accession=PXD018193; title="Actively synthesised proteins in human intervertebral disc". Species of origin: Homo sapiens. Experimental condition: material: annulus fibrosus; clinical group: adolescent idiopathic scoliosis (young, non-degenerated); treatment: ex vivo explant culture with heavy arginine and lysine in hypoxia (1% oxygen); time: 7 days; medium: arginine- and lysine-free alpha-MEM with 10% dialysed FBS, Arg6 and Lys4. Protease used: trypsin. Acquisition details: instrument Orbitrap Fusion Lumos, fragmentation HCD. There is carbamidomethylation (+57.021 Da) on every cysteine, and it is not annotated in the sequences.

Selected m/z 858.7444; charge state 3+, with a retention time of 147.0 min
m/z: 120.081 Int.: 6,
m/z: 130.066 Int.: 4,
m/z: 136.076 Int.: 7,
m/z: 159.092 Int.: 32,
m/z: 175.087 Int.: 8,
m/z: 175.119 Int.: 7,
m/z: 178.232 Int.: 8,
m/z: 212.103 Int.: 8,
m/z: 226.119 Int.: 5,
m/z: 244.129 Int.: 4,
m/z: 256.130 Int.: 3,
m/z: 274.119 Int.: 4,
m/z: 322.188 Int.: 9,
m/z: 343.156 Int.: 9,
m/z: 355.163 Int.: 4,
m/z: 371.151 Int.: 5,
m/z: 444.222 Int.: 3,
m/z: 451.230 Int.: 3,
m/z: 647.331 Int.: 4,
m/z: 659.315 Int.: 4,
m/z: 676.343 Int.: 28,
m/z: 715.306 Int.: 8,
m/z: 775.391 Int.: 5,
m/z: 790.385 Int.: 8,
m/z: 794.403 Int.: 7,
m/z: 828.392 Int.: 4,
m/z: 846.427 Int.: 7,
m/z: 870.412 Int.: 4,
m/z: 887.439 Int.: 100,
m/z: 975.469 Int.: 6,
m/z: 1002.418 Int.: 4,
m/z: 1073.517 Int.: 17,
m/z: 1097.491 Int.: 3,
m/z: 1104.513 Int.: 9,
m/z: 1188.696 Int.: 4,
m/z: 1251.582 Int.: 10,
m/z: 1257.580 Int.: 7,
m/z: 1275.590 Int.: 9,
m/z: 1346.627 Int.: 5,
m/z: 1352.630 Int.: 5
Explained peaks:
y1 +R 175.12
y2 +F 322.19
y3 +E 451.23
y3++ 226.12
y5 +PQ 676.34
y6 +N 790.39
y7 +P 887.44
y7++ 444.22
y8 +W 1073.52
y9 +W[+15.9949] 1275.59
y10 +A 1346.63
b10 1002.42
y5-NH3 659.32
y7-NH3 870.41
y9-H2O 1257.58
b11-H2O 1097.49
int PN 212.10
int GTP 256.13
int SW 274.12
int PQE 355.16
Imm-F 120.08
Imm-W 159.09
Proposed sequence: EGTPASWTGDLLAW[+15.9949]WPNPQEFR, probability 40%; else anything else, probability 60%